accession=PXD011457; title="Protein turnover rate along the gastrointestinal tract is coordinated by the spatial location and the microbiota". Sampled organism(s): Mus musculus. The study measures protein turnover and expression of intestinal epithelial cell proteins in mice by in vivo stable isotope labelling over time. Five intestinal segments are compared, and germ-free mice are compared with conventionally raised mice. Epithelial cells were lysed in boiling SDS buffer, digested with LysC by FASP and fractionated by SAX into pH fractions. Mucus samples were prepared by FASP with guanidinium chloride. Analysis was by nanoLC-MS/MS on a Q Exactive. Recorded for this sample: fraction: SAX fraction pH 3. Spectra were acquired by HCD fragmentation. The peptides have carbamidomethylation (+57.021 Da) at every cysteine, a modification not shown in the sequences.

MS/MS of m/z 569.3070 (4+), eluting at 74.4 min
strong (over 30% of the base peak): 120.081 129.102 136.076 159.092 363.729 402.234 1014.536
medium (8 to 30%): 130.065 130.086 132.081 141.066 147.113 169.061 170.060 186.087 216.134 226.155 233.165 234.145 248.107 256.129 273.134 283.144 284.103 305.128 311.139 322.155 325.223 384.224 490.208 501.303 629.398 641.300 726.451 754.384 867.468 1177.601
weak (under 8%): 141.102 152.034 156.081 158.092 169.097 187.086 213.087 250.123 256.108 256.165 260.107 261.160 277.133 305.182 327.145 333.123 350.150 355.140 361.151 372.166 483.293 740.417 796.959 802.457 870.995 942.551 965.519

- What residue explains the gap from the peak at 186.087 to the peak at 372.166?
  Measured gap 186.079 versus residue mass 186.079: a match to tryptophan (W).

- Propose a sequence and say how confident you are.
  1) ANWYFLLARSNPDPKVPASK (0.99)

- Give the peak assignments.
  147.113 y1, 234.145 y2, 305.182 y3, 402.234 y4, 501.303 y5, 629.398 y6, 726.451 y7, 363.729 y7^2, 740.417 y14^2, 796.959 y15^2, 186.087 b2, 372.166 b3, 129.102 y1-18, 130.086 y1-17, 216.134 y2-18, 384.224 y4-18, 483.293 y5-18, 169.061 b2-17, 355.140 b3-17, 158.092 a2, 141.102 PA-28 internal, 169.097 PA internal, 213.087 PD internal, 226.155 PK internal, 233.165 FL-28 internal, 256.129 PAS internal, 261.160 FL internal, 283.144 YF-28 internal, 311.139 YF internal, 322.155 WY-28 internal, 325.223 PKV internal, 350.150 WY internal, 120.081 Imm-F, 136.076 Imm-Y, 159.092 Imm-W

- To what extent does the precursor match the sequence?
  The error is +1.4 ppm, given a calculated m/z of 569.3062.

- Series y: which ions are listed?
  y1, y2, y3, y4, y5, y6, y7, y14 and y15.

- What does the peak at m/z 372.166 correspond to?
  The peak at m/z 372.166 is the ion b3, which here means the first 3 residues (ANW), charge 1+.